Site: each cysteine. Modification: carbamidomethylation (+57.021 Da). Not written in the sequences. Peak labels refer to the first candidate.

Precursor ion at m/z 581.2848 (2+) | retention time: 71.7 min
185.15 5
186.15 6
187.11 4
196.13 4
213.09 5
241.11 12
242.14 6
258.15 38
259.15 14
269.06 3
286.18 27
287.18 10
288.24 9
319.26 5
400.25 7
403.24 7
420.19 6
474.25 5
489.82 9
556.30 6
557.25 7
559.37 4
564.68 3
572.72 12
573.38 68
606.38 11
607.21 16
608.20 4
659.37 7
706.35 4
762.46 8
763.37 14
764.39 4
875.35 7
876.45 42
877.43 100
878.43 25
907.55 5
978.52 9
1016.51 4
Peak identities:
a2+	258.15
b2+	286.18
y3+	319.26
b3+	400.25
y4-NH3+	403.24
y4+	420.19
b5+	556.30
y5+	606.38
y7+	762.46
y8+	876.45
Peptide candidates:
1. WVNGVWTGDK (0.99)
Modifications: none | Formula: C54H76N14O15 | Monoisotopic mass: 1160.5615 Da | Matched intensity: 29% | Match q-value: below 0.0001 | Protein's organism: Prymnesium parvum | Precursor neutral mass: 1160.555 Da | Order taken from the database: W1-V2, G4-V5, G8-K10

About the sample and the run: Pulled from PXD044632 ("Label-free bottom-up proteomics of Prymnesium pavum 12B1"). The sample was sourced from Prymnesium parvum. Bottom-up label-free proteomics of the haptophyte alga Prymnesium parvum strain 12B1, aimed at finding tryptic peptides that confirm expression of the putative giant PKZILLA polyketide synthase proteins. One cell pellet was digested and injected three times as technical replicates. Experimental condition: strain: 12B1; material: lyophilized cell pellet; extract: tryptic peptides (urea/SDS lysate). Peptides were generated by digestion with trypsin. Acquisition: CID on Orbitrap Fusion. Fragment tolerance: 0.5 m/z.